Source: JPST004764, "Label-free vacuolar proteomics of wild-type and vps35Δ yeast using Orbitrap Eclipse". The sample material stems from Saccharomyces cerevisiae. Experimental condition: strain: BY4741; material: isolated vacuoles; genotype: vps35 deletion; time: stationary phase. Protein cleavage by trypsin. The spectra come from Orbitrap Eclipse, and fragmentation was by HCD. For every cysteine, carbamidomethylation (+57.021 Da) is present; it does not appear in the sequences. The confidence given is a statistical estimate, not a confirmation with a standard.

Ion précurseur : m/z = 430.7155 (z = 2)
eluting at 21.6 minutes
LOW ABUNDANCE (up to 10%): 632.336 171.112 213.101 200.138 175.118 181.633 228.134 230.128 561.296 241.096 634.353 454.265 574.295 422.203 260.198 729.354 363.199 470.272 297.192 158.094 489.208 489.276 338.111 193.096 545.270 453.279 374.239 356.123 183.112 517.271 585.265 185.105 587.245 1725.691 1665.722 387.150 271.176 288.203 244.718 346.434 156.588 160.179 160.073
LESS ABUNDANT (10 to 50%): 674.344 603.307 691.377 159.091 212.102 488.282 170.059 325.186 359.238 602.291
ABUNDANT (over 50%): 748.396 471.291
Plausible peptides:
* WADEALR: confident, 99%
Modifications: none
Elemental formula: C38H57N11O12
Calculated monoisotopic mass: 859.4188 Da
Mass error: -2.8 ppm
Intensity explained: 27%
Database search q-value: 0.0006
Residues the ladder does not order: none
Identified fragments:
y1-NH3 158.09
immonium W 159.09
y1 175.12
a2 230.13
y2-NH3 271.18
y2 288.20
y3 359.24
internal-ADEA 387.15
p-NH3^2 422.20
y4-H2O 470.27
y4 488.28
y5 603.31
y6 674.34
Another precursor seems to contribute: LGGYPNIK (2+), giving b2 171.11, b3 228.13, y2 260.20, y3 374.24, y4 471.29, b6 602.29, y5 634.35, y6 691.38, y7 748.40